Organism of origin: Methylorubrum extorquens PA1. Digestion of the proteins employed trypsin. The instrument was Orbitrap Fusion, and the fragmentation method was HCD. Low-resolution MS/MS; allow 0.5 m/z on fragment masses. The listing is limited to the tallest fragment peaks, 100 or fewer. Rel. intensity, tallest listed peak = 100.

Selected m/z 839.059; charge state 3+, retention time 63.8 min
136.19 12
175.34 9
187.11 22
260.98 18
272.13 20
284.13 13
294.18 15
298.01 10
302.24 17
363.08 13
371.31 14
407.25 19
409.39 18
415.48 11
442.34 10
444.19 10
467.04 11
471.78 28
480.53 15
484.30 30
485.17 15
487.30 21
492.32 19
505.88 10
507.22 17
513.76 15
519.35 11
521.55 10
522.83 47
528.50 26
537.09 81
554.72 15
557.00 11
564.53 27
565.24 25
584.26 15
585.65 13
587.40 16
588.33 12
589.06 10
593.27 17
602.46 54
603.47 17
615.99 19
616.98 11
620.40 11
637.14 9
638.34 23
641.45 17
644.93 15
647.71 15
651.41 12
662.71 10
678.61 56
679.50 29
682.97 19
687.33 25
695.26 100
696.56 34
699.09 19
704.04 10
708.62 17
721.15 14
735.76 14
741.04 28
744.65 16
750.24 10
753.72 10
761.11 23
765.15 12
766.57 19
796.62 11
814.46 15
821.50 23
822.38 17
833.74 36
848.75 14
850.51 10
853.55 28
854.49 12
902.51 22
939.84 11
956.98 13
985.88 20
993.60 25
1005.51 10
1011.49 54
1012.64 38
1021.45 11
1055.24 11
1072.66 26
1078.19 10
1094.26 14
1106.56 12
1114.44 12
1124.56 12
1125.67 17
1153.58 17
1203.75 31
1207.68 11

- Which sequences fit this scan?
  VC(cam)HSPTGYGLMSTLGTSAGTQDFK (99%)

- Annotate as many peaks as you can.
  695.26 = y6+, 537.09 = y4+ or b10++, 602.46 = b11++, 1011.49 = y10+, 1012.64 = y10+ M+1, 696.56 = b13++, 1203.75 = b11+, 484.30 = b4+, 853.55 = y8+, 1072.66 = b10+, 638.34 = y5+, 902.51 = b8+, 766.57 = y7+, 409.39 = y3+, 294.18 = y2+, 480.53 = b9++, 136.19 = Imm-Y, 854.49 = y8+ M+1, 1124.56 = y11+, 519.35 = y4-H2O+, 939.84 = b19++, 620.40 = y5-H2O+

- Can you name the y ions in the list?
  y2, y3, y5, y6, y7, y8, y10 and y11.

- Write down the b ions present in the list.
  b4, b8, b9, b10, b11, b13 and b19.

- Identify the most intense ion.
  The signal at m/z 695.26 corresponds to y6+, namely the last 6 residues (GTQDFK), charge 1+.